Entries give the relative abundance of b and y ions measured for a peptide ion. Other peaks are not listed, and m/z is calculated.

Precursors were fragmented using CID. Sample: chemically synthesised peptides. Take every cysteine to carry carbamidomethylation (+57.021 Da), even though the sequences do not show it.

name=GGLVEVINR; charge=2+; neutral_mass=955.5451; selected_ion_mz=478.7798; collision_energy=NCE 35
|Peak m/z|abundance|ion|
|---:|---:|---:|
|842.509|0.003|y7|
|782.441|0.043|b8|
|729.425|0.255|y6|
|668.398|0.207|b7|
|630.357|1.000|y5|
|555.314|0.300|b6|
|501.314|0.373|y4|
|456.245|0.228|b5|
|450.269|0.005|y8²⁺|
|421.758|0.091|y7²⁺|
|402.246|0.403|y3|
|365.216|0.082|y6²⁺|
|327.203|0.302|b4|
|315.682|0.002|y5²⁺|
|289.162|0.225|y2|
|251.161|0.001|y4²⁺|
|228.134|0.222|b3|
|175.119|0.029|y1|

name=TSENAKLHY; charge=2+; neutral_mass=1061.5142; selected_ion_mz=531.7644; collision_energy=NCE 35
|Peak m/z|abundance|ion|
|---:|---:|---:|
|961.474|0.016|y8|
|881.448|0.134|b8|
|874.442|0.211|y7|
|745.399|0.356|y6|
|744.389|0.160|b7|
|631.356|0.189|y5|
|631.305|0.189|b6|
|560.319|0.198|y4|
|503.210|0.110|b5|
|481.241|0.374|y8²⁺|
|441.227|1.000|b8²⁺|
|437.725|0.354|y7²⁺|
|432.224|0.439|y3|
|432.173|0.439|b4|
|373.203|0.051|y6²⁺|
|372.698|0.001|b7²⁺|
|319.140|0.188|y2|
|318.130|0.036|b3|
|316.182|0.010|y5²⁺|
|316.156|0.010|b6²⁺|
|189.087|0.110|b2|
|182.081|0.054|y1|

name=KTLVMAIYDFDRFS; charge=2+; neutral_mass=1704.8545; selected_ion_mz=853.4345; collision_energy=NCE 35
|Peak m/z|abundance|ion|
|---:|---:|---:|
|1577.767|0.232|y13|
|1476.719|0.214|y12|
|1453.751|0.016|b12|
|1363.635|0.244|y11|
|1297.650|0.166|b11|
|1264.567|0.815|y10|
|1182.623|0.057|b10|
|1133.526|0.740|y9|
|1062.489|0.583|y8|
|1035.554|0.420|b9|
|949.405|1.000|y7|
|920.527|0.197|b8|
|800.913|0.600|b13²⁺|
|789.387|0.023|y13²⁺|
|786.342|0.466|y6|
|757.464|0.498|b7|
|738.863|0.004|y12²⁺|
|727.379|0.427|b12²⁺|
|682.321|0.008|y11²⁺|
|671.315|0.568|y5|
|649.328|0.002|b11²⁺|
|644.380|0.224|b6|
|591.815|0.004|b10²⁺|
|573.343|0.132|b5|
|567.267|0.003|y9²⁺|
|524.246|0.069|y4|
|518.281|0.002|b9²⁺|
|475.206|0.008|y7²⁺|
|442.302|0.106|b4|
|409.219|0.174|y3|
|343.234|0.018|b3|
|253.118|0.004|y2|

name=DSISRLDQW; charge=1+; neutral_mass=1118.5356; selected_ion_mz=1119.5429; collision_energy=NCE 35
|Peak m/z|abundance|ion|
|---:|---:|---:|
|1004.516|1.000|y8|
|917.484|0.023|y7|
|915.453|0.109|b8|
|804.400|0.019|y6|
|787.394|0.838|b7|
|717.368|0.017|y5|
|672.367|0.258|b6|
|561.267|0.007|y4|
|559.283|0.037|b5|
|448.183|0.001|y3|
|403.182|0.009|b4|
|316.150|0.001|b3|